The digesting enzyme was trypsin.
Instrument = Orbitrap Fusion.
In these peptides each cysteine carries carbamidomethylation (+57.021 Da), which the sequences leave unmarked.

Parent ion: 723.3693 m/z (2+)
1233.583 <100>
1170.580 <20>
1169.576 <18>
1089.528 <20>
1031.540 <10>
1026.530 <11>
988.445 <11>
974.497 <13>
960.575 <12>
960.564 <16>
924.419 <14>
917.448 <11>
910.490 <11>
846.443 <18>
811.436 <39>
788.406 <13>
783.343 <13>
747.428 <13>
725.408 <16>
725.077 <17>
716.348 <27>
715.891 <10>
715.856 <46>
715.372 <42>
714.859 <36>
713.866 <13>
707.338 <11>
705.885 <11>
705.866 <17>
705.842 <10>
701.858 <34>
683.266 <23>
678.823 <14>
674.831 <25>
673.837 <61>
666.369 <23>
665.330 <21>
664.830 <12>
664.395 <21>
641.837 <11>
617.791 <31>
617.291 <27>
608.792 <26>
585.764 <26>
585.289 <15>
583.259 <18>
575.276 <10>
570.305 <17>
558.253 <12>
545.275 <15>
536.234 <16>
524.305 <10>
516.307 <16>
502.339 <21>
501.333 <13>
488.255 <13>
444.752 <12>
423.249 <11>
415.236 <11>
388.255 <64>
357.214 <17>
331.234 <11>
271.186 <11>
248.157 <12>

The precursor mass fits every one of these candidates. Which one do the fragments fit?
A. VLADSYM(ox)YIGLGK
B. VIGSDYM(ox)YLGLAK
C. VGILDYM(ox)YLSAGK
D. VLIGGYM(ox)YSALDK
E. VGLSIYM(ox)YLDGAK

VIGSDYM(ox)YLGLAK, labeled B.

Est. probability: 0.99
Peak annotations:
1233.58	y11
388.26	y4
673.84	y12(2+)
811.44	y7
714.86	parent-17(2+)
617.79	y11(2+) 13C
617.29	y11(2+)
665.33	y12-17(2+)
664.40	y6
1170.58	y11-64 13C
1089.53	y9
1169.58	y11-64
357.21	b4
545.28	y9(2+)
501.33	y5
974.50	y8
664.83	y12-18(2+)
641.84	y12-64(2+)
331.23	y3